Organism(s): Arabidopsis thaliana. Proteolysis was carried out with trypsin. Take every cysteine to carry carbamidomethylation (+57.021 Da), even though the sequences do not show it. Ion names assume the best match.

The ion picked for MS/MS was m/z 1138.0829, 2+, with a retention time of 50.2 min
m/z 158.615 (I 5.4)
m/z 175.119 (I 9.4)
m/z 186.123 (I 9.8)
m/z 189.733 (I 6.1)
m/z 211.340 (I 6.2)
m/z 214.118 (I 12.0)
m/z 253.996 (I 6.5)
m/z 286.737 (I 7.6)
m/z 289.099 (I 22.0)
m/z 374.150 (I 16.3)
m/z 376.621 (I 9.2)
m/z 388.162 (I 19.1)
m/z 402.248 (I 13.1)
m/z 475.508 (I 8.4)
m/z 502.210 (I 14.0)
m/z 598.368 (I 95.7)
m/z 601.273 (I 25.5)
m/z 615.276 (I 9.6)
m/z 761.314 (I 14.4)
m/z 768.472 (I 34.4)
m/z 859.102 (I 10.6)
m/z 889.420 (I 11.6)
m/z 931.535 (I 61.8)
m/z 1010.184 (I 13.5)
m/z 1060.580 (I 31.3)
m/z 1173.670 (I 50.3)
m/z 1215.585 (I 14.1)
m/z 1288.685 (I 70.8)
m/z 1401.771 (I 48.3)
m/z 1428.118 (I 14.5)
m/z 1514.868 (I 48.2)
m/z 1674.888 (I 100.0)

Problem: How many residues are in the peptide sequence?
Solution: It has 19 residues.

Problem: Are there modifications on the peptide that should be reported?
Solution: No modification to report.

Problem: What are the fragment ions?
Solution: 175.119 (y1 +R), 402.248 (y3 +QV), 598.368 (y5 +PV), 768.472 (y7 +GL), 931.535 (y8 +Y), 1060.580 (y9 +E), 1173.670 (y10 +L), 1288.685 (y11 +D), 1401.771 (y12 +L), 1514.868 (y13 +L), 1674.888 (y14 +C), 214.118 (b2 +NV), 374.150 (b3 +C), 502.210 (b4 +Q), 601.273 (b5 +V), 761.314 (b6 +C), 1215.585 (b10), 186.123 (a2), 289.099 (CQ internal), 388.162 (VCQ internal)

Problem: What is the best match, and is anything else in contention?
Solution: {"NVCQVCLLDLEYGLPVQVR": "99%"}